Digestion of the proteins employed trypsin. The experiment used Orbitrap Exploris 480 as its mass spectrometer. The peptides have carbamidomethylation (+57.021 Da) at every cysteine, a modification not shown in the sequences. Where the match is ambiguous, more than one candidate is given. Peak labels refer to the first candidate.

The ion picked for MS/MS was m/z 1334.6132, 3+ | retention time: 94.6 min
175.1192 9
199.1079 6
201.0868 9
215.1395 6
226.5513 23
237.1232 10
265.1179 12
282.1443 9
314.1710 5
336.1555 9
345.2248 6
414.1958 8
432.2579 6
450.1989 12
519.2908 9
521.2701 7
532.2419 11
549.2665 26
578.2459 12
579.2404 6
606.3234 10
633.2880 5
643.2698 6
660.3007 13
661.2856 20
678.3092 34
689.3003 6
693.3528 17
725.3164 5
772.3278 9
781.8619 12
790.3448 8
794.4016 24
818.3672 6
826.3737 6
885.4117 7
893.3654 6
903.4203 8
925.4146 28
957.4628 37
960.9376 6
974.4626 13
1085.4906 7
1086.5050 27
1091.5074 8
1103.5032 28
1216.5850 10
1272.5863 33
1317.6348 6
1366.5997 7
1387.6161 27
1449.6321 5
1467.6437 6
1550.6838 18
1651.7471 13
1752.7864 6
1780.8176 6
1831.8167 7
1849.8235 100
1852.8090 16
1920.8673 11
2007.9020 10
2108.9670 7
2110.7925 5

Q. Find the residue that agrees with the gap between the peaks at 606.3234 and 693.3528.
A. Gap of 87.0294 observed, consistent with residue mass 87.0320 for serine (S).

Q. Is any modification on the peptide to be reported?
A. Yes; deamidation on N27.

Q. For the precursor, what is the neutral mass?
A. Mass (neutral) 4000.818 Da, computed as (m/z − 1.00728) × 3.

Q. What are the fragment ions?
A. 175.1192: y1 | 199.1079: internal PT | 201.0868: internal AE | 215.1395: internal TL | 237.1232: a2 | 265.1179: b2 | 314.1710: internal LAE | 336.1555: b3 | 345.2248: y3 | 414.1958: internal ANVE | 432.2579: y4 | 450.1989: b4 | 519.2908: y5 | 521.2701: a5 | 532.2419: b5-NH3 | 549.2665: b5 | 578.2459: internal PTTYN[+0.9840] | 606.3234: y6 | 660.3007: b6-H2O | 661.2856: b6-NH3 | 678.3092: b6 | 693.3528: y7 | 794.4016: y8 | 826.3737: y14++ | 925.4146: y16++ | 957.4628: y9 | 960.9376: y17++ | 1086.5050: y10 | 1091.5074: b11 | 1272.5863: y11 | 1366.5997: b14 | 1387.6161: y12 | 1449.6321: b15-H2O | 1467.6437: b15 | 1550.6838: y13 | 1651.7471: b17 | 1752.7864: y15 | 1780.8176: b18 | 1831.8167: y16-H2O | 1849.8235: y16 | 1920.8673: y17 | 2007.9020: y18 | 2108.9670: y19

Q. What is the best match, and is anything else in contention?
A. TYANVEPTSGASGMTLAEITSAPTTYN[+0.9840]WEYTSSSSGLR, confident

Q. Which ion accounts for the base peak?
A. m/z 1849.8235 represents y16, namely the last 16 residues (PTTYNWEYTSSSSGLR), charge 1+.

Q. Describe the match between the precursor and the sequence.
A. Referenced to the computed m/z of 1334.6126, the error is +0.4 ppm.

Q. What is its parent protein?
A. Glycoside hydrolase family 12 protein (FOMPIDRAFT_117399, S8DMD1, Fomitopsis schrenkii), residues 79 to 116.